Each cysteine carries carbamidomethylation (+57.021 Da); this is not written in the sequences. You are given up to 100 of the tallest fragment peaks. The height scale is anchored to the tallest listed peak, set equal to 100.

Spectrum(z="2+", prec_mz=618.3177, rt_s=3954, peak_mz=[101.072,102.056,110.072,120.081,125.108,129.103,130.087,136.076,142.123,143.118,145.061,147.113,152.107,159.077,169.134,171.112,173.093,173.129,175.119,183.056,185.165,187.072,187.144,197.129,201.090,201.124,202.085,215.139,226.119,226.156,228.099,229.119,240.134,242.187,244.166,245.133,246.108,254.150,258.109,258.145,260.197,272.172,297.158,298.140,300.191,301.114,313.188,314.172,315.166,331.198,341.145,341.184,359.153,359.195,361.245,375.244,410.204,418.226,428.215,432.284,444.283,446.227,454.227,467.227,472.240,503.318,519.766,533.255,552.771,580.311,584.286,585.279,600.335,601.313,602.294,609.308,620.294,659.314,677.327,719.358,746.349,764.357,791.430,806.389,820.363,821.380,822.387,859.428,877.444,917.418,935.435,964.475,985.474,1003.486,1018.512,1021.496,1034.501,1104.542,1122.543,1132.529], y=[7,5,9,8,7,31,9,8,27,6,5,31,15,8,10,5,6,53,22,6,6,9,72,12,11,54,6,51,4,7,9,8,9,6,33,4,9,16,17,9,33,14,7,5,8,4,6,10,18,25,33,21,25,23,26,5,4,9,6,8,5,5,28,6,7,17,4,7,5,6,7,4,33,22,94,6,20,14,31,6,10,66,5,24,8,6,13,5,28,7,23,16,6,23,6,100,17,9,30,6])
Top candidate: LTGSLSGW[Oxidation]SSPK (prob. 75%)
Annotated peaks:
- 147.113: y1
- 244.166: y2
- 331.198: y3
- 418.226: y4
- 677.327: y6
- 764.357: y7
- 877.444: y8
- 964.475: y9
- 1021.496: y10
- 1122.543: y11
- 215.139: b2
- 359.195: b4
- 129.103: y1-H2O
- 130.087: y1-NH3
- 226.156: y2-H2O
- 313.188: y3-H2O
- 314.172: y3-NH3
- 602.294: y5-H2O
- 659.314: y6-H2O
- 746.349: y7-H2O
- 859.428: y8-H2O
- 1003.486: y10-H2O
- 1104.542: y11-H2O
- 552.771: y11-H2O++
- 197.129: b2-H2O
- 254.150: b3-H2O
- 341.184: b4-H2O
- 187.144: a2
- 609.308: precursor-H2O++
- 145.061: internal-GS
- 159.077: internal-TG
- 173.129: internal-SL-CO
- 201.124: internal-SL
- 228.099: internal-TGS-H2O
- 240.134: internal-GSL-H2O
- 246.108: internal-TGS
- 258.145: internal-GSL

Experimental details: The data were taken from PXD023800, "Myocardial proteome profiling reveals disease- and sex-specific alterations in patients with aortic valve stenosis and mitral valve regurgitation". Biological source: Homo sapiens. Sample details: run type: pooled QC; method: Q Exactive HF-X, label-free data-dependent acquisition, unfractionated. Protease used: trypsin. Which fragmentation method? HCD.